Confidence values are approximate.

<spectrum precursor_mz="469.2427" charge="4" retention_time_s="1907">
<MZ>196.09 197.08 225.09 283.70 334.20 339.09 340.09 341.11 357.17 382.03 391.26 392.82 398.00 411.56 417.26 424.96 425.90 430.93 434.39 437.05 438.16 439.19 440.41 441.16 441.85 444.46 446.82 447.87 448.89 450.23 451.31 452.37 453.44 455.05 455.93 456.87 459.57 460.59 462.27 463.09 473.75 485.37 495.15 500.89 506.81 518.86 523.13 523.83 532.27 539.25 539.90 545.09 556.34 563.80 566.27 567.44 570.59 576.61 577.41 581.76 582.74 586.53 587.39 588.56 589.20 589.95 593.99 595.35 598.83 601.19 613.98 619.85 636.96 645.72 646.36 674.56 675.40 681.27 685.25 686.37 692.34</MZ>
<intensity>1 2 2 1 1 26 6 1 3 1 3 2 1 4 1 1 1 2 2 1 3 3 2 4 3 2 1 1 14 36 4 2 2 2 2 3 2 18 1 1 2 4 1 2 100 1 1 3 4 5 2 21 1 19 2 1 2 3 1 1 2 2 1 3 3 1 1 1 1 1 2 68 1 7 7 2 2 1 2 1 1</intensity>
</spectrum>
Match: GHVVLNKNMPFTSGNMK
Probability: 30%
Measured neutral mass: 1872.942 Da
What each peak is:
506.81 y9^2
563.80 y10^2

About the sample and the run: Experimental condition: run type: standard; material: synthetic tryptic peptide pool. Setup: Orbitrap Fusion ETD, CID. Fragments were measured at unit resolution, so match them within 0.5 m/z. The peptides are synthetic standards.